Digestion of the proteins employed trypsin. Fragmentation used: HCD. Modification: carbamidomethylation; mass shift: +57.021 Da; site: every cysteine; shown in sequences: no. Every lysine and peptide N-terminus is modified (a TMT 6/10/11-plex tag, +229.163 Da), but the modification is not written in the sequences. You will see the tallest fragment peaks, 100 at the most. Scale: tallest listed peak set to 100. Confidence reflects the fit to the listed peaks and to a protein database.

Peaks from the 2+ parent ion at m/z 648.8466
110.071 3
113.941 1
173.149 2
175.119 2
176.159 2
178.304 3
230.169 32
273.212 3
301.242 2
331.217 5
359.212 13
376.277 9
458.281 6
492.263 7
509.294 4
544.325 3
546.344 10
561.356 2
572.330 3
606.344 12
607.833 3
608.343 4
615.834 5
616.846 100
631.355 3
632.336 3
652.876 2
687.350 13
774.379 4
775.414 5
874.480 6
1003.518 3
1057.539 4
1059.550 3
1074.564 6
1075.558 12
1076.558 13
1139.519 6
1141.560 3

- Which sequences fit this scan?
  {"EVNDSM(+15.99)K": "98%"}

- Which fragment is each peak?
  - 616.846: parent-CH4SO++
- 230.169: whole tag
- 687.350: b4
- 359.212: b1
- 546.344: y3-CH4SO
- 376.277: y1
- 458.281: b2
- 874.480: y6-CH4SO
- 331.217: a1
- 775.414: y5-CH4SO
- 774.379: b5
- 544.325: a3
- 572.330: b3

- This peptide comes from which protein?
  Exportin-7 (XPO7, Q9UIA9, Homo sapiens), residues 1068 to 1074 (other genes whose proteins hold it: 1).

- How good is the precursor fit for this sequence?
  The error is -0.8 ppm relative to the theoretical m/z of 648.8471.

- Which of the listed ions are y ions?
  y1.